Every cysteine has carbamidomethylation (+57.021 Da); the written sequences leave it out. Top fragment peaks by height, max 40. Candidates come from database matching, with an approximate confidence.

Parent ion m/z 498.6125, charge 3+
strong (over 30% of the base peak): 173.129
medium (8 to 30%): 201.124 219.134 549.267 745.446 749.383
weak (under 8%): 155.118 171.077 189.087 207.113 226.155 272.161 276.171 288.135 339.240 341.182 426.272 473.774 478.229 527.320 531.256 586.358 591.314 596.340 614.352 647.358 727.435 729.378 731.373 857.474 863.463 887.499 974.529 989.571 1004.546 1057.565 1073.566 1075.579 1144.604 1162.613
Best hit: SIASFKDPKISTSL (fairly confident, 90%)
Formula: C67H112N16O22
Monoisotopic mass: 1492.8137 Da
Mass error: +1.3 ppm
Intensity explained: 74%
Cleavages seen: 5 of 13
Protein's organism: Mus musculus
Order taken from the database: S1-I2, S4-D7, P8-K9, I10-T12, S13-L14
Annotated peaks:
171.077 → internal ST-18
173.129 → a2
189.087 → internal ST
201.124 → b2
219.134 → y2
226.155 → internal PK
272.161 → b3
276.171 → internal FK
339.240 → internal PKI
341.182 → b4-18
426.272 → internal PKIS
478.229 → internal SFKD
527.320 → internal PKIST
614.352 → internal PKISTS
647.358 → y12(2+)
727.435 → y7-18
731.373 → b7-18
745.446 → y7
749.383 → b7
974.529 → b9

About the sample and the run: The experiment did not involve protease digestion of the sample. The spectra were recorded on Q Exactive.